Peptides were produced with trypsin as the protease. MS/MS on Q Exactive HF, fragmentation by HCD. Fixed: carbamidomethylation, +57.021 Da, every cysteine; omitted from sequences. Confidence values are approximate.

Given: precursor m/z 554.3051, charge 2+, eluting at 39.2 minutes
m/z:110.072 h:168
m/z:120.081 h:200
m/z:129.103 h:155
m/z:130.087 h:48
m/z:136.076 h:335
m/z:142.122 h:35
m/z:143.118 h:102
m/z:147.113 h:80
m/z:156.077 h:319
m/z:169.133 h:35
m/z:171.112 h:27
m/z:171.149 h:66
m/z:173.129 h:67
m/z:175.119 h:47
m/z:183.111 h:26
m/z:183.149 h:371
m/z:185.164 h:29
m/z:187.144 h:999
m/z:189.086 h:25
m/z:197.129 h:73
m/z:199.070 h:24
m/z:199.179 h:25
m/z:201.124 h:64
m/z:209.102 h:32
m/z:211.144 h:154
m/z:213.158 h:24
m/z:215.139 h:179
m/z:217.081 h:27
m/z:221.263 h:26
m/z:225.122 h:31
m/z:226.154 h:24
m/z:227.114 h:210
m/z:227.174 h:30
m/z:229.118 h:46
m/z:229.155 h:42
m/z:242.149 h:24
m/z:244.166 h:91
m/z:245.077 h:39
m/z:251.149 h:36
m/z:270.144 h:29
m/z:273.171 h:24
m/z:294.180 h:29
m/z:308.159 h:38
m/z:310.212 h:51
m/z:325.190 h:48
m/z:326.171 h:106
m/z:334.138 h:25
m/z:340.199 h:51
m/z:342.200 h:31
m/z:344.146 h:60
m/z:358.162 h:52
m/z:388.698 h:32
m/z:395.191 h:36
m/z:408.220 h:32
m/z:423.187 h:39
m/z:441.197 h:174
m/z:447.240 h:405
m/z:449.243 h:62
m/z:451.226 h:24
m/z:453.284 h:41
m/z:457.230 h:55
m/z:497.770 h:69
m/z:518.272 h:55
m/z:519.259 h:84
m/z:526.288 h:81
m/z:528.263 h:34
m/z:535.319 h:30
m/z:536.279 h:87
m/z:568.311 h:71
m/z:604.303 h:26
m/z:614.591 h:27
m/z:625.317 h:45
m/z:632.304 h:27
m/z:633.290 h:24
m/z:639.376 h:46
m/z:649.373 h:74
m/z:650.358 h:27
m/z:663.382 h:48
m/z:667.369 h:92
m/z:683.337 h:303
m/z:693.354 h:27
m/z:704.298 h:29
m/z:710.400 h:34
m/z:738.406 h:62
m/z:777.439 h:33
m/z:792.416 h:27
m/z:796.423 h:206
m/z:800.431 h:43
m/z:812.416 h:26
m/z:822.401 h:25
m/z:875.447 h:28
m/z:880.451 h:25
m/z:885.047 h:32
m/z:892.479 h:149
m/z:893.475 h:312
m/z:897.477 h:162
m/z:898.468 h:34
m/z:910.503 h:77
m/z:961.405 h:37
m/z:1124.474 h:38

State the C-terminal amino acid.
That is histidine (H).

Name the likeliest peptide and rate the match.
  TLPLDDLIAH	0.99

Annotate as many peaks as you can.
110.072 (H immonium), 156.077 (y1), 183.149 (int(LP-CO)), 187.144 (a2), 197.129 (b2-H2O), 201.124 (int(LD-CO)), 209.102 (y2-H2O), 211.144 (int(LP)), 215.139 (b2), 227.114 (y2), 229.118 (int(LD)), 294.180 (b3-H2O), 326.171 (int(PLD)), 340.199 (y3), 342.200 (int(DLI)), 344.146 (int(LDD)), 441.197 (int(PLDD)), 447.240 (y8^2+), 453.284 (y4), 457.230 (int(LDDL)), 568.311 (y5), 667.369 (int(PLDDLI)), 683.337 (y6), 796.423 (y7), 893.475 (y8)

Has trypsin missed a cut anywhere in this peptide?
The peptide contains none.

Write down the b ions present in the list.
b2.